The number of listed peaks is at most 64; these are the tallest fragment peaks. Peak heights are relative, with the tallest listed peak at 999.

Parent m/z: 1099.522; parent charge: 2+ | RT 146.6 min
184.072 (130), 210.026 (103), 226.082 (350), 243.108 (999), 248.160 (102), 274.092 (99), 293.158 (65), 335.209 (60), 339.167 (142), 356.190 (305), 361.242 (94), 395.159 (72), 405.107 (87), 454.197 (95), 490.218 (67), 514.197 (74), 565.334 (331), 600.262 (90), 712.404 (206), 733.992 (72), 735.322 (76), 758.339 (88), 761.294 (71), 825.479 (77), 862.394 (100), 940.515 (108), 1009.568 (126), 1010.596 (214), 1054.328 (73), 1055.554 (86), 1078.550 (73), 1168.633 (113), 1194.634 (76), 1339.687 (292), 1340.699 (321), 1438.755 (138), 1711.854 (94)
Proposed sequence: NQIDEC(cam)VGNLDDLFGFLTK - almost certain, 99%
Theoretical neutral mass: 2197.0361 Da
Matched intensity: 68%
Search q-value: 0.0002
Species: Salmo salar
Cleavage: one end was not made by the enzyme
Assigned peaks: [(226.082, "b2-NH3"), (243.108, "b2"), (248.160, "y2"), (339.167, "b3-NH3"), (356.190, "b3"), (361.242, "y3"), (405.107, "DEC(cam) internal"), (454.197, "b4-NH3"), (565.334, "y5"), (600.262, "b5"), (712.404, "y6"), (825.479, "y7"), (940.515, "y8"), (1168.633, "y10"), (1339.687, "y12"), (1340.699, "y12 isotope"), (1438.755, "y13")]

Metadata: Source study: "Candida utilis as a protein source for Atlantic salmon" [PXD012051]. Source organism: Salmo salar. Digestion enzyme: trypsin. MS used: Q Exactive.